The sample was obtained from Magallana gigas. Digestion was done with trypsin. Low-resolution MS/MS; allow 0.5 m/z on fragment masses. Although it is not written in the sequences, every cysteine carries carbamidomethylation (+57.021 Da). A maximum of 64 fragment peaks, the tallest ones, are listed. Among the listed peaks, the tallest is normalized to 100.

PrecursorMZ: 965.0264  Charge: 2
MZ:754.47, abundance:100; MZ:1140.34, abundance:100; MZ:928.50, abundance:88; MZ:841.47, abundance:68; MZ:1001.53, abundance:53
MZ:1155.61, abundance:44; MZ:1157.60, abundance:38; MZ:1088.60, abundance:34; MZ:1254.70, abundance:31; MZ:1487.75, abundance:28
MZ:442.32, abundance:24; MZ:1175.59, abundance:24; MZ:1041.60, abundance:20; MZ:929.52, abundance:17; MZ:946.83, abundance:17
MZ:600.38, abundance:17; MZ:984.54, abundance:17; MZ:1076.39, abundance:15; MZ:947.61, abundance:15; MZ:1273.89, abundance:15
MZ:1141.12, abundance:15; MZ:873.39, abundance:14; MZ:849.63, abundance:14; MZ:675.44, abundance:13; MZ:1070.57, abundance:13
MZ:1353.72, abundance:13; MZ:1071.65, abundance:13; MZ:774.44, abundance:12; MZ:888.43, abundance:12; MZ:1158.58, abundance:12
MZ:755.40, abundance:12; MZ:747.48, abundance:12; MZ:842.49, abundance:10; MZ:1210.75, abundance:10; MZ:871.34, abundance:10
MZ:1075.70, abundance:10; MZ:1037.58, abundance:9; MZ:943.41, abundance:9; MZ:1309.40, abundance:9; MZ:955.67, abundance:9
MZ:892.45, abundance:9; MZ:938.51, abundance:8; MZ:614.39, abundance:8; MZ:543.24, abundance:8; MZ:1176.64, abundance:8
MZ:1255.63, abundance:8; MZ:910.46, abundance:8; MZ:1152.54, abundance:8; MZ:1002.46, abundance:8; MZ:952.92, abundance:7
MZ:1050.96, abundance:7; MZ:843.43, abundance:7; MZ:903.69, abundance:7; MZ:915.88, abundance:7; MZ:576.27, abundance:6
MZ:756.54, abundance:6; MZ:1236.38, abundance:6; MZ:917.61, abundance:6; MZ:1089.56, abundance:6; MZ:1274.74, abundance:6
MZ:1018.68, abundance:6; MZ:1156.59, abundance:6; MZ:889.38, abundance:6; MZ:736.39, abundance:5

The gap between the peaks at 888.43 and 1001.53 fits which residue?
Difference 113.10, in line with leucine or isoleucine (L/I) (residue mass 113.08).

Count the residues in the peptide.
It has 18 residues.

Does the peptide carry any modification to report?
No, none to report.

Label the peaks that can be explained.
442.32: y4
543.24: y5
754.47: y7
841.47: y8
928.50: y9
1041.60: y10
1155.61: y11
1254.70: y12
1353.72: y13
576.27: b5
675.44: b6
774.44: b7
888.43: b8
1001.53: b9
1088.60: b10
1175.59: b11
1487.75: b14
736.39: y7-H2O
910.46: y9-H2O
871.34: b8-NH3
984.54: b9-NH3
1070.57: b10-H2O
1157.60: b11-H2O
755.40: y7 M+1
842.49: y8 M+1
889.38: b8 M+1
929.52: y9 M+1
1002.46: b9 M+1
1089.56: b10 M+1
1156.59: y11 M+1
1176.64: b11 M+1

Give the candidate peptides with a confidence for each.
LADYLVVNISSPNTPGLR (high, 99%)

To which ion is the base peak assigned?
Peak m/z 754.47 -> y7: the last 7 residues (PNTPGLR), charge 1+.

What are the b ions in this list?
b5, b6, b7, b8, b9, b10, b11 and b14.

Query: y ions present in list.
y4, y5, y7, y8, y9, y10, y11, y12 and y13.

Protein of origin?
Dihydroorotate dehydrogenase (quinone), mitochondrial (A0A8W8JQE0), residues 205 to 222 (not unique: other genes encoding it, 2).